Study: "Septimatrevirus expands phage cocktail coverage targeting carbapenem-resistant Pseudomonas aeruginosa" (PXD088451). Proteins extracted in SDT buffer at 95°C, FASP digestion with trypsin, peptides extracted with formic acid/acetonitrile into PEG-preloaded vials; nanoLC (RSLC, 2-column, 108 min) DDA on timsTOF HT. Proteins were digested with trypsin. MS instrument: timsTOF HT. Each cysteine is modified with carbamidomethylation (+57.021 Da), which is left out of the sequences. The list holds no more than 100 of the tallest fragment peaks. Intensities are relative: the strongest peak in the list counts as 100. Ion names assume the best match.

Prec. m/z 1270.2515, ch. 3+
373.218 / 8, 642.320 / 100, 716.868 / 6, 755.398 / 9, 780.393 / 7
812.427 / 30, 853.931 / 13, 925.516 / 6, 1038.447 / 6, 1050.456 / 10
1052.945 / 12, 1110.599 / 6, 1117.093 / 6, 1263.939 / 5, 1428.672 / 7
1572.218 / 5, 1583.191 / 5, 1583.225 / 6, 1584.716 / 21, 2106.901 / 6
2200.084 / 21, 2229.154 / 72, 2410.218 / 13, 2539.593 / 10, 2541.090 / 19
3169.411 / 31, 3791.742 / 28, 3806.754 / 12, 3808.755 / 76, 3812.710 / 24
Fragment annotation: 642.320 (y6) | 3808.755 (precursor) | 812.427 (y8) | 2200.084 (y21) | 2541.090 (b22) | 2410.218 (y23) | 853.931 (y16^2+) | 755.398 (y7) | 373.218 (y3) | 780.393 (y15^2+) | 925.516 (y9) | 1110.599 (y11)
Best match: IDENGYM[Oxidation]TIEGCPISSYGVFQYSAGQLGLPGDPTR
Certainty: 90%
Alternative assignments: n/a
Modified residues: oxidation on M7; Molecular formula: C166H250N42O57S2; Calculated monoisotopic mass: 3807.7396 Da; Precursor mass error: -1.8 ppm; Explained intensity: 53%; Protein: Virion protein (A0A6M4B745); Order taken from the database: I1-C12, P13-I14, S15-V19, Q21-Y22, S23-A24, G25-Q26, P30-D32, P33-R35